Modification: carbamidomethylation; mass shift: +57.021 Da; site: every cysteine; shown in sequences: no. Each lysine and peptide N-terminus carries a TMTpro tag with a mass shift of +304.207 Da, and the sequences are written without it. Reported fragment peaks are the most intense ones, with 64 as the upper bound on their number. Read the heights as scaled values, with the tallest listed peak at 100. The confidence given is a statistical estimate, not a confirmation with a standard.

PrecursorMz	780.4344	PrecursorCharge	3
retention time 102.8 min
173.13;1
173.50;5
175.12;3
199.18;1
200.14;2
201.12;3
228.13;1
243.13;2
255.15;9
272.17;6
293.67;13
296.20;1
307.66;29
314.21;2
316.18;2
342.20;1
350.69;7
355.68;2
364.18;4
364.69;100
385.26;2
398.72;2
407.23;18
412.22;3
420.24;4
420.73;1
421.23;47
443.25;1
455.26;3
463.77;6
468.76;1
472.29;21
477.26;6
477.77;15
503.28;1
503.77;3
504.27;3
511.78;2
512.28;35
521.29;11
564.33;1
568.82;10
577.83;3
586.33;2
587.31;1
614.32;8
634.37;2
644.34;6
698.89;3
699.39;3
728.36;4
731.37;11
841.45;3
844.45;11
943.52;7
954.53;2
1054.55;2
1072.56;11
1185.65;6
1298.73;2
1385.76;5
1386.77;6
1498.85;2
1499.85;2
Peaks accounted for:
b4++	364.69
b5++	421.23
b7-H2O++	512.28
b3++	307.66
y4	472.29
b6++	477.77
y7	731.37
b7++	521.29
y10	1072.56
y8	844.45
b8-H2O++	568.82
y2-NH3	255.15
b3	614.32
y9	943.52
y2	272.17
y11	1185.65
b2	477.26
y6	644.34
y13 13C	1386.77
y13	1385.76
b1	420.24
b4	728.36
b10++ 13C	699.39
b10++	698.89
y4-NH3	455.26
b8++	577.83
b5	841.45
y1	175.12
IS internal	201.12
b5-H2O++	412.22
b9++	634.37
b4-H2O++	355.68
y14 13C	1499.85
LE internal	243.13
LIS internal	314.21
y3	385.26
y14	1498.85
b6	954.53
y10-H2O	1054.55
y12	1298.73
a3	586.33
LIS-H2O internal	296.20
b6-H2O++	468.76
y5	587.31
LEV internal	342.20
IS-CO internal	173.13
SLLE internal	443.25
y4-NH3++	228.13
Possible sequences:
  DGHNLISLLEVLSGDSLPR	high, 99%
Modifications: only the fixed ones
Elemental formula: C96[13C]7H172N26[15N]2O33
Error: -0.1 ppm
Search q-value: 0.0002
Order not fixed by the main ion series: none

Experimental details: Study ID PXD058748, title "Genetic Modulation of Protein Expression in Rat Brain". The sample was prepared from Rattus norvegicus. Sample details: material: whole brain. Protease used: trypsin. The instrument was Orbitrap Fusion, and the fragmentation method was HCD.